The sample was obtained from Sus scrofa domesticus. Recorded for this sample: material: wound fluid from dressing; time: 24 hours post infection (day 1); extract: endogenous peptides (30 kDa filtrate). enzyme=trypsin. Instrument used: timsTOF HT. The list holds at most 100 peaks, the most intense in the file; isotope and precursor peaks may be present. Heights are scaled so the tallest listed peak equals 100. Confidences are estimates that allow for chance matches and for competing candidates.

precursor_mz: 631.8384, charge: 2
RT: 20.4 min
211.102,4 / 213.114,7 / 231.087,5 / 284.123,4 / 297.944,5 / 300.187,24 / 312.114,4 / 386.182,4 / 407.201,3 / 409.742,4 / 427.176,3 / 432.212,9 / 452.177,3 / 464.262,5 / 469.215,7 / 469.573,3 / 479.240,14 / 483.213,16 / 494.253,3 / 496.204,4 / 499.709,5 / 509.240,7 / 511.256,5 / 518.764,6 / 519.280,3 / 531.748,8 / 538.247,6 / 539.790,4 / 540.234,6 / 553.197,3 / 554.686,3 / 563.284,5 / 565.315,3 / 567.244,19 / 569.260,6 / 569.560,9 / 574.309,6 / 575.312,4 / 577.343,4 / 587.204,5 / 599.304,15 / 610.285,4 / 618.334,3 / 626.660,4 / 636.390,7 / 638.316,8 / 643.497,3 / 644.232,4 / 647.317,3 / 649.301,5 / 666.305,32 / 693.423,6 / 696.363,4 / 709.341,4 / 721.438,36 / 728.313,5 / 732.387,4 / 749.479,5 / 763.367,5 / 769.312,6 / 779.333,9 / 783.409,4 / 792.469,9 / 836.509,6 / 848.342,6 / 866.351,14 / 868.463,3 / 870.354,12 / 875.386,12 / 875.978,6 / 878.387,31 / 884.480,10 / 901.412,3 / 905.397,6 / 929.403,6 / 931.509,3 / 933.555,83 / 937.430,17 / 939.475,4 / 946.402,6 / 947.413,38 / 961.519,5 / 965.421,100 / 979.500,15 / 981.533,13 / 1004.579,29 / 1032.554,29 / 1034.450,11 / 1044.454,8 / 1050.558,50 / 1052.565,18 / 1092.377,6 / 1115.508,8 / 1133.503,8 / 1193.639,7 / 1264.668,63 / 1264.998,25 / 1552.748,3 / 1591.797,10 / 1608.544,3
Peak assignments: [(636.39, "y6"), (749.48, "y7 +L"), (836.51, "y8 +S"), (933.56, "y9 +P"), (1004.58, "y10 +A"), (427.18, "b4"), (783.41, "b7 +SLR"), (1050.56, "b10 +PVA"), (574.31, "b11 2+ +P"), (409.74, "y8-H2O 2+"), (312.11, "b3-H2O"), (496.20, "b5-H2O"), (432.21, "b8-NH3 2+"), (961.52, "b9-H2O"), (1032.55, "b10-H2O"), (565.32, "b11-H2O 2+")]
Best hit: EEAPSLRPVAPP
Match confidence: 0.99
Monoisotopic mass: 1261.6667 Da
Error: -3.5 ppm
Matched intensity: 23%
Cleavages seen: 8 of 11
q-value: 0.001
Residues whose order the peaks leave open: P8-A10